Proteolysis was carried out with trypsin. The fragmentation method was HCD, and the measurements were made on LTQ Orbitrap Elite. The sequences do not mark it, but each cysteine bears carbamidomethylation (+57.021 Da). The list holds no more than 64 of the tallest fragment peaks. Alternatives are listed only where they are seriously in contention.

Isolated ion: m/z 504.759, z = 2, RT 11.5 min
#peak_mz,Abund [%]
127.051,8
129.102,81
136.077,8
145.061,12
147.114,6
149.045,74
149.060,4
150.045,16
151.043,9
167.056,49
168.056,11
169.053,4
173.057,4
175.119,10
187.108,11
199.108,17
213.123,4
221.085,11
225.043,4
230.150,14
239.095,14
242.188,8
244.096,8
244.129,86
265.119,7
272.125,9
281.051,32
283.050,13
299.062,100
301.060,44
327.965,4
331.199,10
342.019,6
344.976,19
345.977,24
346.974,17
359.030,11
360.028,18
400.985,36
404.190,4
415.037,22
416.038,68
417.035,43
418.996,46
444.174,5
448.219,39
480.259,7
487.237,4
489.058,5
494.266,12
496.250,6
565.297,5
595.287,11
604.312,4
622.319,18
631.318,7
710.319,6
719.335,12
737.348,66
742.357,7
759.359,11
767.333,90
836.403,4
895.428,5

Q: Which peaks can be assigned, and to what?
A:
175.12	y1
480.26	y4
595.29	y5
710.32	y6
767.33	y7
895.43	y8
448.22	y8++
242.19	b2
199.11	b4-NH3++
496.25	p-NH3++
136.08	immonium Y

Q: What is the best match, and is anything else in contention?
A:
1. LKGDDAYAR (prob. 0.99)